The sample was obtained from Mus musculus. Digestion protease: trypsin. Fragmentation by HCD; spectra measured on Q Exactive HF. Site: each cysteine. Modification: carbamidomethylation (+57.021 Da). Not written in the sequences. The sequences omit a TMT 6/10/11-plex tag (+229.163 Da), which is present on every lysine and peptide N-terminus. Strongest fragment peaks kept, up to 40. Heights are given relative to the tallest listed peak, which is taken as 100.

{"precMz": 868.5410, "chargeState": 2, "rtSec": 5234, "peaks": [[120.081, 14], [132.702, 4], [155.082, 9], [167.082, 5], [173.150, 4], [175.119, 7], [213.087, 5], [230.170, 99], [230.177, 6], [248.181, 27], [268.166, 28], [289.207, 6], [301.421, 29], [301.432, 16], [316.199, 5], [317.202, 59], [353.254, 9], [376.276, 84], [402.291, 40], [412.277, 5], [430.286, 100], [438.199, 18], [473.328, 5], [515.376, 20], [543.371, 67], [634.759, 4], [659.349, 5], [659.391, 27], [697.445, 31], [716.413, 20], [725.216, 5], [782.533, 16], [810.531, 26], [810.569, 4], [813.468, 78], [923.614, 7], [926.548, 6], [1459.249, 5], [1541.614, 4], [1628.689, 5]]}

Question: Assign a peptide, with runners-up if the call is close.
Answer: SLLPGLLPGPADK
Est. probability: 0.99
Close rivals: none in contention

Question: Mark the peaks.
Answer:
- 155.082: int. PG
- 230.170: whole tag
- 268.166: int. LPG
- 289.207: a1
- 317.202: b1
- 376.276: y1
- 402.291: a2
- 412.277: b2-H2O
- 430.286: b2
- 438.199: int. PGPAD
- 515.376: a3
- 543.371: b3
- 659.391: y4
- 697.445: b5
- 716.413: y5
- 782.533: a6
- 810.531: b6
- 813.468: y6
- 923.614: b7
- 926.548: y7

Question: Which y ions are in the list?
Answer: y1, y4, y5, y6 and y7.

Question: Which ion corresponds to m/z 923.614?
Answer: m/z 923.614 represents b7, namely the first 7 residues (SLLPGLL), charge 1+.